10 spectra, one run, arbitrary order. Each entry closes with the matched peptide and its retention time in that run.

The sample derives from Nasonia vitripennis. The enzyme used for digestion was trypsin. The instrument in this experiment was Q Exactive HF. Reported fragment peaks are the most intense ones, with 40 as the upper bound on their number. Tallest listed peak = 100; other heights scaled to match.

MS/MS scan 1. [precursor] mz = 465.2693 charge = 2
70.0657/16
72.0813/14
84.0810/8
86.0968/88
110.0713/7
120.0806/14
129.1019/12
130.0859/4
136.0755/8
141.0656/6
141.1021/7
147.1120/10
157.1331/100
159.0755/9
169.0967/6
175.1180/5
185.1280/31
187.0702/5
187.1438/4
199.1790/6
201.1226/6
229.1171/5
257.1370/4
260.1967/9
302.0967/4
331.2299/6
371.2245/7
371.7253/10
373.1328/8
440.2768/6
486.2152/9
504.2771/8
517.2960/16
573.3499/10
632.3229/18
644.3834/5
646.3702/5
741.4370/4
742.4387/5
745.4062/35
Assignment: AILDADALK
Estimated confidence: firm, 99%
Explained peaks: 147.11 y1+ +K, 260.20 y2+ +L, 331.23 y3+ +A, 517.30 y5+ +AD, 632.32 y6+ +D, 745.41 y7+ +L, 185.13 b2+ +AI, 129.10 y1-H2O+, 130.09 y1-NH3+, 157.13 a2+, 159.08 internal DA-CO, 187.07 internal DA, 201.12 internal LD-CO, 229.12 internal LD, 302.10 internal DAD, 373.13 internal DADA, 84.08 imm(K-NH3), 86.10 imm(L/I)
tR = 51.4 min

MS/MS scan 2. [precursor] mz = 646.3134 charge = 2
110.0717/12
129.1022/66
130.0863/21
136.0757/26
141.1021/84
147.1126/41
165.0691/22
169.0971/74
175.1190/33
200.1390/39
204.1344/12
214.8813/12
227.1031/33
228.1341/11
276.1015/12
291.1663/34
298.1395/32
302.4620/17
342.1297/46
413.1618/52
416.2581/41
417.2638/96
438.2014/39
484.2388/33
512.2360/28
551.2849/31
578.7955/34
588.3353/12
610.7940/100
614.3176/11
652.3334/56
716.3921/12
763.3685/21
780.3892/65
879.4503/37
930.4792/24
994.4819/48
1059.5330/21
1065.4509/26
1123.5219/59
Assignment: APEDVQTIM(+15.99)SGK
Estimated confidence: firm, 99%
Explained peaks: 147.11 y1+ +K, 204.13 y2+ +G, 291.17 y3+ +S, 438.20 y4+ +M(+15.99), 551.28 y5+ +I, 652.33 y6+ +T, 780.39 y7+ +Q, 994.48 y9+ +DV, 1123.52 y10+ +E, 610.79 y11++ +P, 169.10 b2+ +AP, 298.14 b3+ +E, 413.16 b4+ +D, 512.24 b5+ +V, 129.10 y1-H2O+, 130.09 y1-NH3+, 588.34 y6-CH4SO+, 716.39 y7-CH4SO+, 763.37 y7-NH3+, 1059.53 y10-CH4SO+, 578.80 y11-CH4SO++, 141.10 a2+, 484.24 a5+, 614.32 prec-CH4SO++, 200.14 internal VQ-CO, 227.10 internal PE, 228.13 internal VQ, 342.13 internal PED
tR = 27.3 min

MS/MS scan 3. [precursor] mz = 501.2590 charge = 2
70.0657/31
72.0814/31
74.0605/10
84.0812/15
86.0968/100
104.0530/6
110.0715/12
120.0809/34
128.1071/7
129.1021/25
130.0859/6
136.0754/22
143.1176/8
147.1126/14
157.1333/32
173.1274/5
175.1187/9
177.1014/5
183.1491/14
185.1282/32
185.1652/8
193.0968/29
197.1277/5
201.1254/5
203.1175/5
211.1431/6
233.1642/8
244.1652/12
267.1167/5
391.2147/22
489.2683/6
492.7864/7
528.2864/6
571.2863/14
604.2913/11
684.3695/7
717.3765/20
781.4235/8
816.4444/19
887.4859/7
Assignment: GYPIFNYK
Estimated confidence: firm, 99%
Explained peaks: 147.11 y1+ +K, 571.29 y4+ +FNY, 684.37 y5+ +I, 781.42 y6+ +P, 391.21 y6++, 129.10 y1-H2O+, 130.09 y1-NH3+, 193.10 a2+, 183.15 internal PI-CO, 211.14 internal PI, 70.07 imm(P), 84.08 imm(K-NH3), 86.10 imm(L/I), 120.08 imm(F), 136.08 imm(Y)
Probable second peptide in the scan: LAVLDNLDK (2+), giving 185.13 b2+, 489.27 y4+, 604.29 y5+, 717.38 y6+, 816.44 y7+, 887.49 y8+
tR = 56.6 min

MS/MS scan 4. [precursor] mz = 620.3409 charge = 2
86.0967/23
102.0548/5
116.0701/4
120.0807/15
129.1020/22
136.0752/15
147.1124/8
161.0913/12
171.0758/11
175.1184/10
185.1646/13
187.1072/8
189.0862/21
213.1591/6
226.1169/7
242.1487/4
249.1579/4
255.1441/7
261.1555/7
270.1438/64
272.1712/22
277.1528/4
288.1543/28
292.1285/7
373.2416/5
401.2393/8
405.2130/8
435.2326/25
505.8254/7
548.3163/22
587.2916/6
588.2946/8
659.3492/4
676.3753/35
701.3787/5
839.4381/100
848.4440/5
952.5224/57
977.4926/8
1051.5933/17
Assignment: TSVIYQIYPR
Estimated confidence: firm, 99%
Explained peaks: 175.12 y1+ +R, 272.17 y2+ +P, 435.23 y3+ +Y, 548.32 y4+ +I, 676.38 y5+ +Q, 839.44 y6+ +Y, 952.52 y7+ +I, 1051.59 y8+ +V, 189.09 b2+ +TS, 288.15 b3+ +V, 401.24 b4+ +I, 255.14 y2-NH3+, 659.35 y5-NH3+, 171.08 b2-H2O+, 270.14 b3-H2O+, 161.09 a2+, 373.24 a4+, 185.16 internal VI-CO, 187.11 internal SV, 213.16 internal VI, 242.15 internal QI, 249.16 internal IY-CO, 277.15 internal IY, 292.13 internal YQ, 405.21 internal IYQ, 86.10 imm(L/I), 136.08 imm(Y)
tR = 59.9 min

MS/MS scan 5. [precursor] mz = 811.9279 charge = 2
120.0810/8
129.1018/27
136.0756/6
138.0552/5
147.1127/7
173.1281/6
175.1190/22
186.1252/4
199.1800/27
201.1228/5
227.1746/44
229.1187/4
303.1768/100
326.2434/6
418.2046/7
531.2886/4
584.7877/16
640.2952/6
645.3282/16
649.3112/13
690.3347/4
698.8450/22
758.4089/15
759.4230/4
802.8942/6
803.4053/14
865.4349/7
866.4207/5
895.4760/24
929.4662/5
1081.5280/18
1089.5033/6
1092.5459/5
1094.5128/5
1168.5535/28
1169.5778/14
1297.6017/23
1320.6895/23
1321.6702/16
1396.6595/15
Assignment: LLVESGEHLNIDQR
Estimated confidence: firm, 99%
Explained peaks: 175.12 y1+ +R, 303.18 y2+ +Q, 418.20 y3+ +D, 531.29 y4+ +I, 645.33 y5+ +N, 758.41 y6+ +L, 895.48 y7+ +H, 1081.53 y9+ +GE, 1168.55 y10+ +S, 584.79 y10++, 1297.60 y11+ +E, 649.31 y11++, 1396.66 y12+ +V, 698.85 y12++, 227.17 b2+ +LL, 326.24 b3+ +V, 865.43 b8+, 1320.69 b12+, 640.30 y11-H2O++, 690.33 y12-NH3++, 199.18 a2+, 803.41 prec-NH3++, 201.12 internal VE-CO, 229.12 internal VE
tR = 46.2 min

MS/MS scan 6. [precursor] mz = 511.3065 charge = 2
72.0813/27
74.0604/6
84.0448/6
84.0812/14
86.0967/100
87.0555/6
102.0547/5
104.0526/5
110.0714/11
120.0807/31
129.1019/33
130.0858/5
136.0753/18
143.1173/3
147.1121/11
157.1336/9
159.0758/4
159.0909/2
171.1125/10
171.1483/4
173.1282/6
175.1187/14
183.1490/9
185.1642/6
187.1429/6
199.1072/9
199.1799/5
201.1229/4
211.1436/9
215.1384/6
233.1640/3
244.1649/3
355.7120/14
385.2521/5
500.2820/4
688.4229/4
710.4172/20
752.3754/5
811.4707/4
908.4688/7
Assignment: LPTPIDLPR
Estimated confidence: firm, 99%
Explained peaks: 175.12 y1+ +R, 385.25 y3+ +LP, 500.28 y4+ +D, 710.42 y6+ +PI, 355.71 y6++, 811.47 y7+ +T, 211.14 b2+ +LP, 183.15 a2+, 74.06 imm(T), 86.10 imm(L/I)
tR = 61.0 min

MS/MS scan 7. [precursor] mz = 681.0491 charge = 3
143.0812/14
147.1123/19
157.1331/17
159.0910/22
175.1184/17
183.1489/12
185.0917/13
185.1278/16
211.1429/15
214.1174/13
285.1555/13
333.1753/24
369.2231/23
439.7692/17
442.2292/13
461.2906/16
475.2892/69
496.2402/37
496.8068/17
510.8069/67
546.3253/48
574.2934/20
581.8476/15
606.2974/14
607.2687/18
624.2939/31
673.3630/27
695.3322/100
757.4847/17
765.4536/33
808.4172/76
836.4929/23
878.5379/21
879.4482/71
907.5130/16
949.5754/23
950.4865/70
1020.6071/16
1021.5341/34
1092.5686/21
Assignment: SPEKPILLAAAAALAQYGEK
Estimated confidence: firm, 99%
Explained peaks: 147.11 y1+ +K, 333.18 y3+ +GE, 496.24 y4+ +Y, 624.29 y5+ +Q, 695.33 y6+ +A, 808.42 y7+ +L, 879.45 y8+ +A, 950.49 y9+ +A, 1021.53 y10+ +A, 1092.57 y11+ +A, 185.09 b2+ +SP, 442.23 b4+ +EK, 765.45 b7+ +PIL, 878.54 b8+ +L, 439.77 b8++, 949.58 b9+ +A, 475.29 b9++, 1020.61 b10+ +A, 510.81 b10++, 546.33 b11++ +A, 581.85 b12++ +A, 607.27 y5-NH3+, 143.08 internal AA, 157.13 internal LA-CO, 183.15 internal PI-CO, 185.13 internal LA, 211.14 internal PI, 214.12 internal AAA, 285.16 internal AAAA
tR = 82.5 min

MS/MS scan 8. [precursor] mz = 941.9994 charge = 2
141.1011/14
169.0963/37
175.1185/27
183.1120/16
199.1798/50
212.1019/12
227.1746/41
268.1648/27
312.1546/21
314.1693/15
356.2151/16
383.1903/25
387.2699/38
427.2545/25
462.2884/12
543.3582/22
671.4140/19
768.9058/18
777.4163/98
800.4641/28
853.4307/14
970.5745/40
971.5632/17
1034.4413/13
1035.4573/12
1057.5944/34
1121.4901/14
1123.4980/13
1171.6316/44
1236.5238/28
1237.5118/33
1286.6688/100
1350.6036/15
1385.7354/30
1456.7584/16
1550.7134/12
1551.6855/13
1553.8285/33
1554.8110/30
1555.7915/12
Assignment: ISEPAVDNSGLEQGVLVR
Estimated confidence: firm, 99%
Explained peaks: 175.12 y1+ +R, 387.27 y3+ +LV, 543.36 y5+ +GV, 671.41 y6+ +Q, 800.46 y7+ +E, 970.57 y9+ +GL, 1057.59 y10+ +S, 1171.63 y11+ +N, 1286.67 y12+ +D, 1385.74 y13+ +V, 1456.76 y14+ +A, 1553.83 y15+ +P, 777.42 y15++, 768.91 y15-NH3++, 183.11 b2-H2O+, 312.15 b3-H2O+, 141.10 internal PA-CO, 169.10 internal PA, 268.16 internal PAV, 383.19 internal PAVD
tR = 63.5 min

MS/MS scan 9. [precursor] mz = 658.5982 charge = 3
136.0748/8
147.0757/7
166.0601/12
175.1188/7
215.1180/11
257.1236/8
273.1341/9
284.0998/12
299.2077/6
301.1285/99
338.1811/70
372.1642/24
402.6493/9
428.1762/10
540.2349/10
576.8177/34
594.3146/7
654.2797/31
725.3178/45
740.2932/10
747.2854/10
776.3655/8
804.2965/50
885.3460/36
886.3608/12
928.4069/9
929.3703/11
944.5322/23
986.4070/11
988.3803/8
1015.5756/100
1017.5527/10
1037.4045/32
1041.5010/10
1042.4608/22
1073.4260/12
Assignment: HLM(+15.99)M(+15.99)SDGPSTC(+57.02)ANSDYR
Estimated confidence: firm, 99%
Explained peaks: 175.12 y1+ +R, 338.18 y2+ +Y, 540.23 y4+ +SD, 654.28 y5+ +N, 725.32 y6+ +A, 885.35 y7+ +C(+57.02), 1073.43 y9+ +ST, 804.30 b7+, 402.65 b7++, 988.38 b9+ +PS, 136.07 imm(Y)
tR = 20.2 min

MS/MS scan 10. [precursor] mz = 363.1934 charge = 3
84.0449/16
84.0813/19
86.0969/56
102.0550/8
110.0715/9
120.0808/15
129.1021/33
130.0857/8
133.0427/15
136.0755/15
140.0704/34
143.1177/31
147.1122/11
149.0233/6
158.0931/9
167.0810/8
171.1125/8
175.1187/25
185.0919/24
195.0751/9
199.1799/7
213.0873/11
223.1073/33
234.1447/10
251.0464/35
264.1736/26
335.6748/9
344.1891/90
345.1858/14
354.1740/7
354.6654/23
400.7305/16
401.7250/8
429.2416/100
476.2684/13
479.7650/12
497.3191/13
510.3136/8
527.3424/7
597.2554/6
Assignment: ETGIC(+57.02)PVRR
Estimated confidence: firm, 99%
Explained peaks: 175.12 y1+ +R, 527.34 y4+ +PVR, 264.17 y4++, 344.19 y5++ +C(+57.02), 400.73 y6++ +I, 429.24 y7++ +G, 479.77 y8++ +T, 158.09 y1-NH3+, 510.31 y4-NH3+, 335.67 y5-NH3++, 213.09 b2-H2O+, 102.06 a1+, 143.12 internal GI-CO, 171.11 internal GI, 84.04 imm(E-H2O), 86.10 imm(L/I), 133.04 imm(C(cam))
tR = 16.9 min